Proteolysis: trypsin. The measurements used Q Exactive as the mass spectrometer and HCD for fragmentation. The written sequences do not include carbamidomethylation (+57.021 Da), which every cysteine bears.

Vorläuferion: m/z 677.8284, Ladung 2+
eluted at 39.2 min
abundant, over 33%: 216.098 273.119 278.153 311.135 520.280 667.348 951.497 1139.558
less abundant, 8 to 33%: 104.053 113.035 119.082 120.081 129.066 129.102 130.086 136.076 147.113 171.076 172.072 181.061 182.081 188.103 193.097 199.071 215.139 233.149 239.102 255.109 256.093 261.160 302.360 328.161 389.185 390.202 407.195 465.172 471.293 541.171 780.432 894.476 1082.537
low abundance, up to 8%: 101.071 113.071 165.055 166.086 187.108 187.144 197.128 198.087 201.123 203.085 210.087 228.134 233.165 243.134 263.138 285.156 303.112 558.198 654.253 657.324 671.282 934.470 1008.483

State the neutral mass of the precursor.
Neutral mass: 1353.642 Da; formula: (m/z − 1.00728) × 2.

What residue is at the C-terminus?
K = lysine.

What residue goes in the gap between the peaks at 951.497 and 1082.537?
The residue matching the gap of 131.040 is methionine (M), residue mass 131.040.

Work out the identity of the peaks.
147.11 is y1, 278.15 is y2, 407.20 is y3, 520.28 is y4, 667.35 is y5, 780.43 is y6, 894.48 is y7, 951.50 is y8, 1082.54 is y9, 1139.56 is y10, 216.10 is b2, 273.12 is b3, 129.10 is y1-18, 130.09 is y1-17, 389.19 is y3-18, 934.47 is y8-17, 198.09 is b2-18, 199.07 is b2-17, 255.11 is b3-18, 256.09 is b3-17, 558.20 is b6-17, 671.28 is b7-17, 188.10 is a2, 172.07 is NG internal, 215.14 is LE-28 internal, 228.13 is NL internal, 233.17 is LF-28 internal, 243.13 is LE internal, 261.16 is LF internal, 285.16 is GNL internal, 303.11 is NGM internal, 390.20 is FLE internal, 104.05 is Imm-M, 120.08 is Imm-F

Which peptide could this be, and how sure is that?
TNGMGNLFLEMK
P(correct): 99%